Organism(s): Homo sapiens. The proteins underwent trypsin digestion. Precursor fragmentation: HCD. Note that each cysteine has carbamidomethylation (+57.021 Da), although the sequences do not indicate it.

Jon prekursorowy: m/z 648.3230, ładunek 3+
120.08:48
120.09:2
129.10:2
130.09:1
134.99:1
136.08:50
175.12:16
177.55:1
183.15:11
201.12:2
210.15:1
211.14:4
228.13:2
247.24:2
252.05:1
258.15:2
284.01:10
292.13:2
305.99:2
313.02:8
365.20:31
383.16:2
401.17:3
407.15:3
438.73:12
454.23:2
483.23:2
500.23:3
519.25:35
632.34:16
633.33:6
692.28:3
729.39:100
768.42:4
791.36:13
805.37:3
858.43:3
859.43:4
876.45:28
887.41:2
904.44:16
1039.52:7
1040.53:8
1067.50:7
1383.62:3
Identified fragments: y6 729.39 | imm. Y 136.08 | imm. F 120.08 | y4 519.25 | y6²⁺ 365.20 | y7 876.45 | b8 904.44 | y1 175.12 | y5 632.34 | b7 791.36 | y7²⁺ 438.73 | int. PI-CO 183.15 | y8+i 1040.53 | b9 1067.50 | y8 1039.52 | int. PI 211.14 | y7-NH3 859.43 | b5 500.23 | int. DYQ 407.15 | int. N(deam)GID 401.17 | y7-H2O 858.43 | b8-NH3 887.41 | int. YQ 292.13
Proposed sequence: VN(deam)GIDYQLYFPITQDR (prob. 98%)
PTMs: deamidation on N2
Mass error: -0.0 ppm
Explained intensity: 87%
Backbone bonds with an ion: 8 of 15
Protein match: Small ribosomal subunit protein uS9m (MRPS9, P82933)
Taxon: Homo sapiens
Precursor neutral mass: 1941.947 Da
Order not fixed by the main ion series: V1-D5, Y6-Q7, T13-D15